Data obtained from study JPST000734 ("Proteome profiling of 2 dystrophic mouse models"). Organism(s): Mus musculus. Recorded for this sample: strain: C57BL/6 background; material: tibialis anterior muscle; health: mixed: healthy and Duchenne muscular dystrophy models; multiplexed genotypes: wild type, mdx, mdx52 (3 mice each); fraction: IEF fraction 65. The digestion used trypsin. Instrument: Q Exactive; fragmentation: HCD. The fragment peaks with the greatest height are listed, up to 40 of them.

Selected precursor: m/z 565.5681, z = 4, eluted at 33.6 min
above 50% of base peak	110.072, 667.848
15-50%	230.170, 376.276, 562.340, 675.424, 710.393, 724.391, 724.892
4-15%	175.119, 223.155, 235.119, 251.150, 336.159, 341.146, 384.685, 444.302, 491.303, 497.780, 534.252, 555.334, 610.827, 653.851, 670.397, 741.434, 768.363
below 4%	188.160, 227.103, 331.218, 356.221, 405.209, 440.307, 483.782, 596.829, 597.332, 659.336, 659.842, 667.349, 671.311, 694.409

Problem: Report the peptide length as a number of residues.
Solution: It has 16 residues.

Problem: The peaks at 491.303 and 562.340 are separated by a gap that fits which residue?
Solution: The gap amounts to 71.037; the matching residue is alanine (A) at residue mass 71.037.

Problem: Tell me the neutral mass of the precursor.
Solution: 2258.243 Da. Working: subtract the proton mass 1.00728 from the m/z, then multiply by 4.

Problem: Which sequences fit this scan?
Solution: [+229.1629]-PIDRPGEPENLHIADK[+229.1629]
How sure: high

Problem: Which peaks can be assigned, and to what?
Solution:
mz,ion
110.072,imm(H)
223.155,int(LH-CO)
227.103,int(EP)
230.170,whole tag
251.150,int(LH)
341.146,int(PEN)
356.221,b4 2+
376.276,y1
440.307,b2
491.303,y2
497.780,b7 2+
555.334,b3
562.340,y3
610.827,b9 2+
659.336,b10-NH3 2+
659.842,b10-NH3 2+ 13C
667.848,b10 2+
675.424,y4
694.409,b4-NH3
724.391,b11 2+
724.892,b11 2+ 13C

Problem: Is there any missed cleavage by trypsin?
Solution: There are none.

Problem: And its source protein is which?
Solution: Titin (Ttn, A2ASS6), residues 19886 to 19901.